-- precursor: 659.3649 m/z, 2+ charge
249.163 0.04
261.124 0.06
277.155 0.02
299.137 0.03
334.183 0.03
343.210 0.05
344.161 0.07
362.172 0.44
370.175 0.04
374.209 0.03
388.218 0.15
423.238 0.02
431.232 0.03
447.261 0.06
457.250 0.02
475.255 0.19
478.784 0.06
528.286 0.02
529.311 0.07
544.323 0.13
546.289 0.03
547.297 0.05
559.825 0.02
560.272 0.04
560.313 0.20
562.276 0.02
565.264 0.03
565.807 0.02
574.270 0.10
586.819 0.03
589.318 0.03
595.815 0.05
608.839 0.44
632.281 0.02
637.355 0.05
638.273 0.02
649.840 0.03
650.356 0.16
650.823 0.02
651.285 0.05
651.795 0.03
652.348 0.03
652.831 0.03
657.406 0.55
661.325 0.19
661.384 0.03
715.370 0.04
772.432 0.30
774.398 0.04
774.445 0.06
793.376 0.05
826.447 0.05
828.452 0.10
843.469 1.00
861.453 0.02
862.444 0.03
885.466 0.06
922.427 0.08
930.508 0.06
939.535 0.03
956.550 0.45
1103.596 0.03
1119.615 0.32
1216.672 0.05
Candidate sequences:
- TPYIADLRPSGK: very high, 99%
Modified residues: none; Share of listed intensity explained: 79%; Bond coverage: 8 of 11; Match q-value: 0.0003; Neutral mass: 1316.715 Da
Peak identities: 249.16 is YI-CO internal, 261.12 is PY internal, 277.16 is YI internal, 334.18 is a3, 344.16 is b3-H2O, 362.17 is b3, 374.21 is PYI internal, 388.22 is y4, 447.26 is a4, 457.25 is b4-H2O, 475.26 is b4, 478.78 is y9²⁺, 528.29 is b5-H2O, 544.32 is y5, 546.29 is b5, 560.27 is PYIAD internal, 560.31 is y10²⁺, 608.84 is y11²⁺, 650.36 is prec-H2O²⁺, 657.41 is y6, 661.33 is b6, 772.43 is y7, 774.40 is b7, 826.45 is y8-NH3, 843.47 is y8, 930.51 is b8, 939.54 is y9-NH3, 956.55 is y9, 1119.62 is y10, 1216.67 is y11

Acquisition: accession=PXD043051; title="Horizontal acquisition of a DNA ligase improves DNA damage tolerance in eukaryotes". In terms of species, the sample is from Adineta vaga. Sample details: material: whole animal soluble protein extract. Digested with trypsin. Acquisition instrument: timsTOF Pro.